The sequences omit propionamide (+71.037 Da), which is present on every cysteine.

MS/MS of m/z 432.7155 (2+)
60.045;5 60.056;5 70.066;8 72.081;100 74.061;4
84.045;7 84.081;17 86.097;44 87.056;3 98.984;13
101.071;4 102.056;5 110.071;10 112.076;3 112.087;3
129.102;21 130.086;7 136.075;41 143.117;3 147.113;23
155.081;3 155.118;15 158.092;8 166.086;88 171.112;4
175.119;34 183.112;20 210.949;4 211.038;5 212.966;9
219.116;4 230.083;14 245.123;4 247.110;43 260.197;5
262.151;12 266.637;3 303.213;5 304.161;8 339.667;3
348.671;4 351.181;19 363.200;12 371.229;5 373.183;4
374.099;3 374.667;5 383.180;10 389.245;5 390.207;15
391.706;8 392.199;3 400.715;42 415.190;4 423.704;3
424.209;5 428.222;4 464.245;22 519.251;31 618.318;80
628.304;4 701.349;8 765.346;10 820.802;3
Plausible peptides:
* VM[Oxidation]VEQSR - 99%
Monoisotopic mass: 863.4171 Da | Mass error: -0.8 ppm | Backbone bonds with an ion: 6 of 6 | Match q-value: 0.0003 | Protein: Sideroflexin-2 (SFXN2, Q5EA43) | Location: 48-54 | Residues the ladder does not order: none
Identified fragments:
60.05: S immonium
72.08: V immonium
84.05: E-18 immonium
101.07: Q immonium
102.06: E immonium
112.09: R-17 immonium
158.09: y1-17
175.12: y1
183.11: b2-64
219.12: a2
245.12: y2-17
247.11: b2
262.15: y2
351.18: y6-64^2
373.18: y3-17
374.67: y6-17^2
383.18: y6^2
390.21: y3
400.72: parent-64^2
423.70: parent-18^2
519.25: y4
618.32: y5
765.35: y6

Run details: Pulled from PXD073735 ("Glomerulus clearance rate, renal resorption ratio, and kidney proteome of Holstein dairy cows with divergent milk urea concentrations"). Organism of origin: Bos taurus. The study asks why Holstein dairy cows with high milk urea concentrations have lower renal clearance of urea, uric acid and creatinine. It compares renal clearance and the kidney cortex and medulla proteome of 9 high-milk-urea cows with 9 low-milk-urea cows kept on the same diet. Sample details: strain: German Holstein; material: kidney cortex and medulla; medium: total mixed ration, 15% crude protein. The proteins underwent trypsin digestion. Instrument used: Q Exactive HF.